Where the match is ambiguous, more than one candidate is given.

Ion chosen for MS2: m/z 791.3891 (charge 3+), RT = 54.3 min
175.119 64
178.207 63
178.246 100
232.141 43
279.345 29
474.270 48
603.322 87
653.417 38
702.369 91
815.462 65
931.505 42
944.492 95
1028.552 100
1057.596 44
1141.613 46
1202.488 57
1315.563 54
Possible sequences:
1. NKEDQVDDEELLELVELEGR, probability 0.90
Mods: none | Chemical formula: C99H162N26O41 | Bond coverage: 8 of 19 | Observed mass: 2371.145 Da | Specificity: one end was not made by the enzyme | Order taken from the database: N1-E10, V15-E16, L17-E18
Fragment matches:
175.119  y1
232.141  y2
474.270  y4
702.369  y6
815.462  y7
944.492  y8
1057.596  y9
1202.488  b10
1315.563  b11

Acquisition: In terms of species, the sample is from Pyropia haitanensis. Conditions of this sample: material: thalli; treatment: desiccation to 5% relative water content. Proteins were subjected to digestion with trypsin. Acquisition details: instrument Orbitrap Fusion Lumos, fragmentation HCD.